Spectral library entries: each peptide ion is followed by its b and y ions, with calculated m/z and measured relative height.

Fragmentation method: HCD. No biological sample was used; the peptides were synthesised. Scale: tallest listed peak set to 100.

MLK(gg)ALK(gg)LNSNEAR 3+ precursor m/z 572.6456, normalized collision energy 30
175.119 [11] (y1) / 245.132 [20] (b2) / 246.156 [20] (y2) /
375.199 [9] (y3) / 402.204 [2] (y7(2+)) / 457.268 [5] (b6(2+)) /
487.270 [30] (b3) / 489.242 [20] (y4) / 523.273 [21] (y8(2+)) /
558.307 [17] (b4) / 570.832 [2] (b8(2+)) / 576.274 [65] (y5) /
579.815 [9] (y9(2+)) / 614.348 [3] (b9(2+)) / 615.333 [11] (y10(2+)) /
671.391 [22] (b5) / 690.317 [100] (y6) / 736.402 [57] (y11(2+)) /
792.944 [13] (y12(2+)) / 803.401 [66] (y7) / 913.529 [9] (b6) /
1026.613 [3] (b7) / 1045.538 [10] (y8) / 1158.623 [7] (y9) /
1229.660 [5] (y10)

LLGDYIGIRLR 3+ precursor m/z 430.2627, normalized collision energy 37
175.119 [27] (y1) / 227.175 [6] (b2) / 279.198 [2] (y4(2+)) /
288.203 [8] (y2) / 307.708 [7] (y5(2+)) / 364.250 [10] (y6(2+)) /
444.304 [2] (y3) / 445.782 [100] (y7(2+)) / 503.296 [6] (y8(2+)) /
531.806 [67] (y9(2+)) / 557.388 [2] (y4) / 588.348 [29] (y10(2+)) /
614.410 [23] (y5) / 727.494 [8] (y6) / 890.557 [2] (y7) /
1062.605 [1] (y9)

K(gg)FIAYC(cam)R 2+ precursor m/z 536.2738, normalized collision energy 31
175.119 [6] (y1) / 335.150 [9] (y2) / 390.214 [10] (b2) /
498.213 [19] (y3) / 503.298 [16] (b3) / 569.250 [63] (y4) /
574.335 [3] (b4) / 682.334 [100] (y5) / 737.398 [2] (b5) /
829.403 [45] (y6)

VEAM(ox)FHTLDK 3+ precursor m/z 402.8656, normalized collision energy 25
147.113 [23] (y1) / 229.118 [30] (b2) / 262.140 [19] (y2) /
300.155 [1] (b3) / 307.169 [2] (y5(2+)) / 375.224 [10] (y3) /
380.703 [8] (y6(2+)) / 454.221 [23] (y7(2+)) / 476.271 [26] (y4) /
489.739 [100] (y8(2+)) / 554.261 [49] (y9(2+)) / 613.330 [22] (y5) /
760.399 [33] (y6) / 832.366 [8] (b7) / 907.434 [5] (y7)

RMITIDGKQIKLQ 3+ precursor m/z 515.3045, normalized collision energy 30
147.076 [100] (y1) / 260.160 [28] (y2) / 379.250 [10] (y6(2+)) /
388.255 [21] (y3) / 401.233 [24] (b3) / 407.761 [86] (y7(2+)) /
458.258 [3] (b8(2+)) / 465.274 [41] (y8(2+)) / 501.340 [31] (y4) /
502.281 [52] (b4) / 522.287 [17] (b9(2+)) / 572.340 [3] (y10(2+)) /
578.829 [17] (b10(2+)) / 615.365 [41] (b5) / 629.398 [38] (y5) /
642.876 [21] (b11(2+)) / 699.419 [31] (b12(2+)) / 730.392 [79] (b6) /
787.413 [28] (b7) / 915.508 [14] (b8) / 929.541 [21] (y8)

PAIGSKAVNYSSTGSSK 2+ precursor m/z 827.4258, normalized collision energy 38
147.113 [11] (y1) / 169.097 [100] (b2) / 234.145 [23] (y2) /
282.181 [15] (b3) / 321.177 [14] (y3) / 339.203 [10] (b4) /
378.198 [25] (y4) / 426.235 [8] (b5) / 479.246 [22] (y5) /
554.330 [10] (b6) / 566.278 [21] (y6) / 614.812 [4] (y12(2+)) /
625.367 [12] (b7) / 653.310 [27] (y7) / 658.328 [3] (y13(2+)) /
686.839 [4] (y14(2+)) / 724.435 [7] (b8) / 743.381 [7] (y15(2+)) /
778.899 [4] (y16(2+)) / 816.373 [18] (y8) / 838.478 [4] (b9) /
930.416 [29] (y9) / 1001.541 [4] (b10) / 1029.485 [20] (y10) /
1088.573 [2] (b11) / 1100.522 [24] (y11) / 1228.617 [8] (y12) /
1315.649 [7] (y13) / 1372.670 [15] (y14) / 1485.754 [2] (y15)

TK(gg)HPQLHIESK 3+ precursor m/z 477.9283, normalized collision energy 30
147.113 [17] (y1) / 234.145 [37] (y2) / 307.169 [5] (y5(2+)) /
344.193 [11] (b2) / 353.685 [4] (b5(2+)) / 363.187 [8] (y3) /
410.227 [5] (b6(2+)) / 476.271 [100] (y4) / 478.757 [17] (b7(2+)) /
481.252 [31] (b3) / 535.299 [9] (b8(2+)) / 544.796 [70] (y9(2+)) /
599.820 [16] (b9(2+)) / 613.330 [19] (y5) / 665.865 [7] (y10(2+)) /
706.363 [4] (b5) / 726.414 [23] (y6) / 819.447 [5] (b6) /
854.473 [6] (y7) / 951.526 [23] (y8)